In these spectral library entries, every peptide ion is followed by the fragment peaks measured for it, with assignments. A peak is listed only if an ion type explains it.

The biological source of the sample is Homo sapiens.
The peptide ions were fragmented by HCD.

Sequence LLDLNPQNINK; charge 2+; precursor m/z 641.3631
101.072,5 "imm Q"
129.103,36 "y(1)-H2O"
130.087,12 "y(1)-NH3"
147.113,16 "y(1)"
199.181,100 "a(2)"
200.140,9 "internal LN-CO"
201.124,30 "internal LD-CO"
226.119,24 "internal PQ"
227.176,38 "b(2)"
228.135,15 "internal LN"
229.119,19 "internal LD"
244.130,7 "y(2)-NH3"
261.156,21 "y(2)"
340.162,36 "internal NPQ"
342.204,67 "b(3)"
343.162,13 "internal DLN"
357.201,6 "y(6)²⁺"
453.247,22 "internal LNPQ"
454.207,8 "internal NPQN"
456.246,6 "internal LDLN"
488.285,23 "y(4)"
567.288,14 "internal PQNIN"
599.317,6 "y(5)-NH3"
616.347,7 "y(5)"
696.372,18 "y(6)-NH3"
713.394,99 "y(6)"
810.413,8 "y(7)-NH3"
827.438,27 "y(7)"
940.521,11 "y(8)"
1038.527,5 "y(9)-NH3"
1055.549,32 "y(9)"
Assignment confidence: confident, 99%

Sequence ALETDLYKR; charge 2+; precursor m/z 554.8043
136.076,7 "imm Y"
157.134,89 "a(2)"
175.120,17 "y(1)"
185.129,49 "b(2)"
215.140,13 "internal LE-CO"
243.136,6 "internal LE"
290.185,2 "y(4)²⁺"
303.215,5 "y(2)"
314.173,8 "b(3)"
328.116,3 "internal ETD-H2O"
330.167,2 "internal TDL"
346.126,3 "internal ETD"
347.699,2 "y(5)²⁺"
398.223,14 "y(6)²⁺"
415.218,2 "b(4)"
453.739,30 "y(7)-H2O²⁺"
462.745,21 "y(7)²⁺"
466.280,15 "y(3)"
510.281,4 "y(8)-H2O²⁺"
512.235,2 "b(5)-H2O"
519.288,20 "y(8)²⁺"
530.246,2 "b(5)"
545.803,9 "prec-H2O²⁺"
579.364,28 "y(4)"
677.367,2 "y(5)-NH3"
694.391,30 "y(5)"
777.425,2 "y(6)-H2O"
778.414,3 "y(6)-NH3"
795.439,68 "y(6)"
906.472,18 "y(7)-H2O"
924.482,100 "y(7)"
1037.572,3 "y(8)"
Assignment confidence: confident, 99%